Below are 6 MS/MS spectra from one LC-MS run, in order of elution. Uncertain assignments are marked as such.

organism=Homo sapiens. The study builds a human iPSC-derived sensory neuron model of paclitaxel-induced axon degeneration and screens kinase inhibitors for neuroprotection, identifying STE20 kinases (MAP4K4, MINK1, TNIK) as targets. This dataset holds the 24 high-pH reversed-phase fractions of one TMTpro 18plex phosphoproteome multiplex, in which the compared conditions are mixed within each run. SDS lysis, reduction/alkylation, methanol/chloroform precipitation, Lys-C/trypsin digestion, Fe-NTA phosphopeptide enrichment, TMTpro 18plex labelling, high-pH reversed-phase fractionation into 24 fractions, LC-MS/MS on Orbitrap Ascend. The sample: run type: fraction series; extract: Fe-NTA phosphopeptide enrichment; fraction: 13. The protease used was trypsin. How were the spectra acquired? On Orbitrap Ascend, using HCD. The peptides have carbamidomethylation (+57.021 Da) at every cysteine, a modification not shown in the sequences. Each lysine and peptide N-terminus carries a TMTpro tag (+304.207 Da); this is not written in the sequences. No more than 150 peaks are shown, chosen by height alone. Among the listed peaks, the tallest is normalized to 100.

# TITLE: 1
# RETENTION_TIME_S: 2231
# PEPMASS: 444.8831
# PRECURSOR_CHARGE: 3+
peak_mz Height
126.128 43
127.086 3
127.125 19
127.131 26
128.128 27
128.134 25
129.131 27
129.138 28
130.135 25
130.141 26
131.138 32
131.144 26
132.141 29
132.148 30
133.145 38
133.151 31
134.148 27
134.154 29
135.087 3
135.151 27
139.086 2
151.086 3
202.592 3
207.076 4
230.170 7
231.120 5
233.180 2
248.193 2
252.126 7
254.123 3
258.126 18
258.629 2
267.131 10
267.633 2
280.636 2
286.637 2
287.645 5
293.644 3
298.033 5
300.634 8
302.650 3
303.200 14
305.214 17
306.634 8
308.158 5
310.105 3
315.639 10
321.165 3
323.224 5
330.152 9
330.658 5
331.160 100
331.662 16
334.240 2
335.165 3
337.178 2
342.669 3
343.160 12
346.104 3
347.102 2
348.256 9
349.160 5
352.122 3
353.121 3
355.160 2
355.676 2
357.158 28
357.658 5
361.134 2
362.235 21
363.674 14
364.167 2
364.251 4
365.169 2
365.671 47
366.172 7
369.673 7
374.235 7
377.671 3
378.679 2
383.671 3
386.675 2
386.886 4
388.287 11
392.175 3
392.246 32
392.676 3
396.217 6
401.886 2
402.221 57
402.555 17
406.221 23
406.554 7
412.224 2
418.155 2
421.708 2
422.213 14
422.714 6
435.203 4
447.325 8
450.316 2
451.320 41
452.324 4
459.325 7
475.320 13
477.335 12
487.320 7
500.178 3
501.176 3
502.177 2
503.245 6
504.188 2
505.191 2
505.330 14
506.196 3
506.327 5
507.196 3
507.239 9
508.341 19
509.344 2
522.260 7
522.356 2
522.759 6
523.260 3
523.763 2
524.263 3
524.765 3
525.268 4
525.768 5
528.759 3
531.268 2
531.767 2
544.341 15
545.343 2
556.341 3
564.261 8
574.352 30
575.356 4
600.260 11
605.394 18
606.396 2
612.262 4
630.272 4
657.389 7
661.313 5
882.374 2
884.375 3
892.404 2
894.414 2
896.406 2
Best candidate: no reliable match

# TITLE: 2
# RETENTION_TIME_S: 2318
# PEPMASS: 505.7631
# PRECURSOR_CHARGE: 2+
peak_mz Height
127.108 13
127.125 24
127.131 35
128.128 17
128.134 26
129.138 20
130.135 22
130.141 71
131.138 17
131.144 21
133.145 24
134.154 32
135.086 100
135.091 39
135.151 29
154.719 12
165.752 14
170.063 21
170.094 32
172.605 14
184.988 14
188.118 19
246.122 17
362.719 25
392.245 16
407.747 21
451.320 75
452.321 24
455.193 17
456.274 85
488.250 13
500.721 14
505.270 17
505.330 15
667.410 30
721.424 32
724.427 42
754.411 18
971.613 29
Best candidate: unidentified

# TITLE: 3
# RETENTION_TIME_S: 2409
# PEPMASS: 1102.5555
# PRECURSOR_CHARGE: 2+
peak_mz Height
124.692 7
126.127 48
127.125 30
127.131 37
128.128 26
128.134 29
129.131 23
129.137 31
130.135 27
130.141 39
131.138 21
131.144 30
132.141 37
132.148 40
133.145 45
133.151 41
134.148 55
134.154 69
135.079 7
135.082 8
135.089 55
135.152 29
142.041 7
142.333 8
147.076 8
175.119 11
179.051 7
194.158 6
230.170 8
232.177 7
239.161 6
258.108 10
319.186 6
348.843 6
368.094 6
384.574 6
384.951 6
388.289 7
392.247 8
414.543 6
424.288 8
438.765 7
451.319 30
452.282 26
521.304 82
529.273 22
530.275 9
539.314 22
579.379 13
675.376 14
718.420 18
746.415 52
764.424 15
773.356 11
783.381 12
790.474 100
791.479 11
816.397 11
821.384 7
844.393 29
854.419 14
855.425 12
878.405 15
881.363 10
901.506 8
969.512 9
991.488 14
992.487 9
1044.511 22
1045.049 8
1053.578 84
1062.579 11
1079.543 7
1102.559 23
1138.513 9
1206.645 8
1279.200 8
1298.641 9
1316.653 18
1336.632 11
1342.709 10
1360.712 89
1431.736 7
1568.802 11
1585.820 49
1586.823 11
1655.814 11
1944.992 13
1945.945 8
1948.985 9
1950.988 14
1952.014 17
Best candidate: FS(+79.97)PGAPGGSGSQPNQK [95%]
Fragment assignments:
126.127: reporter
127.125: reporter
127.131: reporter
128.128: reporter
128.134: reporter
129.131: reporter
129.137: reporter
130.135: reporter
130.141: reporter
131.138: reporter
131.144: reporter
132.141: reporter
132.148: reporter
133.145: reporter
133.151: reporter
134.148: reporter
134.154: reporter
135.152: reporter
424.288: a1
451.319: y1
452.282: b1
521.304: b2-H3PO4
579.379: y2
675.376: b4-H3PO4
746.415: b5-H3PO4
773.356: b4
790.474: y4
791.479: y4 M+1
816.397: a5
844.393: b5
901.506: y5-NH3
1062.579: y7
1102.559: p²⁺
1206.645: y9
1316.653: b12-H3PO4
1342.709: y11-H2O
1360.712: y11
1431.736: y12
1568.802: y14-NH3
1585.820: y14
1586.823: y14 M+1
1655.814: b15-H3PO4

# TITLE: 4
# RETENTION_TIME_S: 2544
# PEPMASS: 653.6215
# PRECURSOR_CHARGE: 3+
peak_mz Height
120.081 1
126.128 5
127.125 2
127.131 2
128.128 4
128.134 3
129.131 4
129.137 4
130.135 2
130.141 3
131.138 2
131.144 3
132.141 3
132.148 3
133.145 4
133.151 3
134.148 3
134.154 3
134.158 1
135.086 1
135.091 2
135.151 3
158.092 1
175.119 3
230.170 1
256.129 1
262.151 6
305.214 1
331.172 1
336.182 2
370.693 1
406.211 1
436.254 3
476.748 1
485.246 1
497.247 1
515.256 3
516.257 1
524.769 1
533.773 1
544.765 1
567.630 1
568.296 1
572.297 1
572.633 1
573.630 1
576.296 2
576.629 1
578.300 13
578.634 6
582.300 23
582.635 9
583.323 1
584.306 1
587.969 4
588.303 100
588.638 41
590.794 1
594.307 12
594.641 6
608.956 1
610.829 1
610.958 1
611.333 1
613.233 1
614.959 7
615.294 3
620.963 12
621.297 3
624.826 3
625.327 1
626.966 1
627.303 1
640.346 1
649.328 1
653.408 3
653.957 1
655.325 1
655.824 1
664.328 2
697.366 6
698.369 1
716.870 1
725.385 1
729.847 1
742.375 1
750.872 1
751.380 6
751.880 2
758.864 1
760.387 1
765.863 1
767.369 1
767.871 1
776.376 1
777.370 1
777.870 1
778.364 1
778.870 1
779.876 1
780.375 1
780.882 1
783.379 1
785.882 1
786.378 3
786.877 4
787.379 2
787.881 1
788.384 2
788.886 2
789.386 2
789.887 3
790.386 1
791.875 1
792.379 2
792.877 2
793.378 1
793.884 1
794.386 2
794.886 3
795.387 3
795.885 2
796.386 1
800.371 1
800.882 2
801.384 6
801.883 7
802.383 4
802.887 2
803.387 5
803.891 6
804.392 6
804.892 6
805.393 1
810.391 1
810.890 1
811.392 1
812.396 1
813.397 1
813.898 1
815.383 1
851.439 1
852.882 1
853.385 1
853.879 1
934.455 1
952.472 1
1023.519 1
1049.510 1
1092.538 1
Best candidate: MFGGPGTAS(+79.97)RPSS(+79.97)SR [50%]; alternatively MFGGPGTAS(+79.97)RPS(+79.97)SSR [20%]; alternatively MFGGPGT(+79.97)ASRPSS(+79.97)SR [20%]; alternatively MFGGPGT(+79.97)ASRPS(+79.97)SSR [5%]
These differ only in where the modification sits.
Fragment assignments for the first candidate:
120.081: imm F
126.128: reporter
127.125: reporter
127.131: reporter
128.128: reporter
128.134: reporter
129.131: reporter
129.137: reporter
130.135: reporter
130.141: reporter
131.138: reporter
131.144: reporter
132.141: reporter
132.148: reporter
133.145: reporter
133.151: reporter
134.148: reporter
134.154: reporter
134.158: reporter
135.151: reporter
158.092: y1-NH3
175.119: y1
262.151: y2
305.214: tag ion
331.172: y3-H3PO4
336.182: y6-H3PO4²⁺
436.254: b1
515.256: y5-H3PO4
516.257: y5-H3PO4 M+1
583.323: b2
613.233: y5
620.963: p-H3PO4³⁺
621.297: p-H3PO4³⁺ M+1
624.826: b10-H3PO4²⁺
625.327: b10-H3PO4²⁺ M+1
640.346: b3
697.366: b4
698.369: b4 M+1
716.870: b12-H3PO4²⁺
765.863: b12²⁺
800.371: b13-H3PO4²⁺
851.439: b6
1023.519: b8
1092.538: b9-H3PO4

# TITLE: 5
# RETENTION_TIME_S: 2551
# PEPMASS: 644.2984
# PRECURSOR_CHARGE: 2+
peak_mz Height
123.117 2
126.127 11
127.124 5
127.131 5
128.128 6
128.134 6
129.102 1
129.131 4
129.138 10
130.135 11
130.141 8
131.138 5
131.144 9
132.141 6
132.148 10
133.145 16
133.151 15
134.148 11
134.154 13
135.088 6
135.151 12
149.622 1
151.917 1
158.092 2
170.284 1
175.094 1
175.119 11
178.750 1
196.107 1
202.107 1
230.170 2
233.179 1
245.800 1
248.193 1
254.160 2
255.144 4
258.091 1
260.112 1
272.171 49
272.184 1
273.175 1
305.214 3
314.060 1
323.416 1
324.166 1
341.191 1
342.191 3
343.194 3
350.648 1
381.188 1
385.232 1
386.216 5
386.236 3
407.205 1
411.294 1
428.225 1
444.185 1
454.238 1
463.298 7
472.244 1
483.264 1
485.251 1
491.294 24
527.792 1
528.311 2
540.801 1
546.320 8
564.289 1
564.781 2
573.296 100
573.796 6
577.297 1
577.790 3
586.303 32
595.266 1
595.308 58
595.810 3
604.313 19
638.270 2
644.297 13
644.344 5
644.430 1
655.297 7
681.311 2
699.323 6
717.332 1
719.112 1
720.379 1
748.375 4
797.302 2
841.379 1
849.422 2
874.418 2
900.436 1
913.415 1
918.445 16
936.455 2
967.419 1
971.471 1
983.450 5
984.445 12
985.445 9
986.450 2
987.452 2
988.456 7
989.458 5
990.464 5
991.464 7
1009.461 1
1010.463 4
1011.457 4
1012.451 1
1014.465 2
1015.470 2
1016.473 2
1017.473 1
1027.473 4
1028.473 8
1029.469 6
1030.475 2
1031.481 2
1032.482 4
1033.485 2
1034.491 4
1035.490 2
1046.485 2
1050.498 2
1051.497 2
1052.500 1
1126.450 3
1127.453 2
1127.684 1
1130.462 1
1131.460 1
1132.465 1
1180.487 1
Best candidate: WPCTS(+79.97)PR [80%]; alternatively none of these [20%]
Fragment assignments:
126.127: reporter
127.124: reporter
127.131: reporter
128.128: reporter
128.134: reporter
129.131: reporter
129.138: reporter
130.135: reporter
130.141: reporter
131.138: reporter
131.144: reporter
132.141: reporter
132.148: reporter
133.145: reporter
133.151: reporter
134.148: reporter
134.154: reporter
135.151: reporter
158.092: y1-NH3
175.119: y1
254.160: y2-H2O
255.144: y2-NH3
272.171: y2
273.175: y2 M+1
305.214: tag ion
341.191: y3-H3PO4
463.298: a1
491.294: b1
595.308: p-H3PO4²⁺
595.810: p-H3PO4²⁺ M+1
644.297: p²⁺
699.323: y6-H3PO4
720.379: a3
748.375: b3
797.302: y6
849.422: b4
918.445: b5-H3PO4

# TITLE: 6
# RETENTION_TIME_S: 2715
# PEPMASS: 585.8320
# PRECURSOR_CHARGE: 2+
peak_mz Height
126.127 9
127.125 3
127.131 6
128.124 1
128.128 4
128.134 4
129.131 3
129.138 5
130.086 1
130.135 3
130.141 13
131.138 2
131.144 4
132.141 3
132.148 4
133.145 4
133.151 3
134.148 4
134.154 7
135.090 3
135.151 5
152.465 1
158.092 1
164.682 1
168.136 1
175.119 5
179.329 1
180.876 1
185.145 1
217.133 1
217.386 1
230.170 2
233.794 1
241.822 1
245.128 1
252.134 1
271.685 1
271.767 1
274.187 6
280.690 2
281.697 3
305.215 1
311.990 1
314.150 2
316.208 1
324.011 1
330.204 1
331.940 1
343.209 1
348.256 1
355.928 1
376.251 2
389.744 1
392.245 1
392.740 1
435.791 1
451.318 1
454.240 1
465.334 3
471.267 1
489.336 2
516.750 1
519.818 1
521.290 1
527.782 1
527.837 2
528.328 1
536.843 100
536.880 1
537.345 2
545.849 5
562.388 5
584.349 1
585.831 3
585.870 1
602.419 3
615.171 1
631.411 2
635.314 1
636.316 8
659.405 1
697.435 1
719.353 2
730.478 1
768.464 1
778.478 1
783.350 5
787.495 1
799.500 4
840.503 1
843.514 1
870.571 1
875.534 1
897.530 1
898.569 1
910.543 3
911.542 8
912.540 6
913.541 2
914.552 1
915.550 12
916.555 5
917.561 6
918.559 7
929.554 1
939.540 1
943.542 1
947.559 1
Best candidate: ALLQS(+79.97)VR [55%]; alternatively none of these [45%]
Fragment assignments:
126.127: reporter
127.125: reporter
127.131: reporter
128.124: reporter
128.128: reporter
128.134: reporter
129.131: reporter
129.138: reporter
130.135: reporter
130.141: reporter
131.138: reporter
131.144: reporter
132.141: reporter
132.148: reporter
133.145: reporter
133.151: reporter
134.148: reporter
134.154: reporter
135.151: reporter
158.092: y1-NH3
175.119: y1
274.187: y2
305.215: tag ion
343.209: y3-H3PO4
348.256: a1
376.251: b1
471.267: y4-H3PO4
489.336: b2
536.843: p-H3PO4²⁺
537.345: p-H3PO4²⁺ M+1
585.831: p²⁺
602.419: b3
697.435: y6-H3PO4
730.478: b4
799.500: b5-H3PO4
898.569: b6-H3PO4